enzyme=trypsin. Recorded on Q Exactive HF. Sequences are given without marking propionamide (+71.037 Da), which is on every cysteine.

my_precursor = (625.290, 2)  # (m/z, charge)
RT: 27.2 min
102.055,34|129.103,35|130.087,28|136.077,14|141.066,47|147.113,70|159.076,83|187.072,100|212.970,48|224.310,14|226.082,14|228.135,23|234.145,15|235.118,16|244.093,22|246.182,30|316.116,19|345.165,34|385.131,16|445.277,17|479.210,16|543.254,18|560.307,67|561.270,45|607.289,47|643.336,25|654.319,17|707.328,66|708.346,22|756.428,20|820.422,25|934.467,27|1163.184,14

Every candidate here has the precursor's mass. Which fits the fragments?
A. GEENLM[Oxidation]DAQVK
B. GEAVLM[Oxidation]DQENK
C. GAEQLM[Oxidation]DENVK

GEENLM[Oxidation]DAQVK, choice A. Matched b and y ions per candidate: 8 for A, 2 for B and 3 for C.

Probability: 99%
Peaks accounted for:
* 102.055 = immonium E
* 129.103 = y1-H2O
* 130.087 = y1-NH3
* 147.113 = y1
* 159.076 = a2
* 187.072 = b2
* 226.082 = int EN-H2O
* 228.135 = int NL
* 244.093 = int EN
* 246.182 = y2
* 316.116 = b3
* 345.165 = y6-H2O^2
* 445.277 = y4
* 560.307 = y5
* 756.428 = y7-CH4SO
* 820.422 = y7
* 934.467 = y8